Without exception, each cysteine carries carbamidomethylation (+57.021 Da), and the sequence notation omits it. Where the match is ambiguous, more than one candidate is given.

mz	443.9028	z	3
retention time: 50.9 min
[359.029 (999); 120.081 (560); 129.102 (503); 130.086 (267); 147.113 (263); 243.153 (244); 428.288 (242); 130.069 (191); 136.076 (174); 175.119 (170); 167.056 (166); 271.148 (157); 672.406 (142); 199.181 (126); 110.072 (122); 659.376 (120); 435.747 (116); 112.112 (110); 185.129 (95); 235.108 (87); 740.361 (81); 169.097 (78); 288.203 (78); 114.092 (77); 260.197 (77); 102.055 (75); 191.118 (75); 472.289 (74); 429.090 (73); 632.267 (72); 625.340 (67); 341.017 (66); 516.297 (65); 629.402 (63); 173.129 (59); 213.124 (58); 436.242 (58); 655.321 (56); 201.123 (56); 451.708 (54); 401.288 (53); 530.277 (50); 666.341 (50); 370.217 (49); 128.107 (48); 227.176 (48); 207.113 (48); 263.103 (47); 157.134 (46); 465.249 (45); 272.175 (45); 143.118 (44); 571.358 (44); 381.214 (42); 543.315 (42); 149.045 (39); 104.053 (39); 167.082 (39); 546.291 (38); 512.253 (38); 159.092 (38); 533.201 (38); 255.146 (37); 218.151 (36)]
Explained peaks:
147.113	y1 +K
260.197	y2 +L
428.288	y4 +PA
543.315	y5 +D
530.277	y9++
271.148	b2 +(+26.02)-IM
370.217	b3 +V
451.708	b7++
129.102	y1-H2O
130.086	y1-NH3
112.112	a1
243.153	a2
533.201	int. CEKD
102.055	Imm-E
104.053	Imm-M
Suggested sequence: (+26.02)-IMVCEKDPALK (probable)
Theoretical neutral mass: 1328.6832 Da
Mass error: +2.5 ppm
Precursor neutral mass: 1328.687 Da
Residues whose order the peaks leave open: I1-M2, C4-K6, P8-A9

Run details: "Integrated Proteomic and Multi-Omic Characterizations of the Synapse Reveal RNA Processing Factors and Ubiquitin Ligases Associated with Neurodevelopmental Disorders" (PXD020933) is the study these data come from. The study covers Homo sapiens and Mus musculus. Experimental condition: strain: hiPSC-derived induced neurons; material: induced neurons; time: 3 weeks; extract: postsynaptic density fraction. The peptides come from proteins digested with trypsin. For these measurements the instrument was Q Exactive and fragmentation was done by HCD.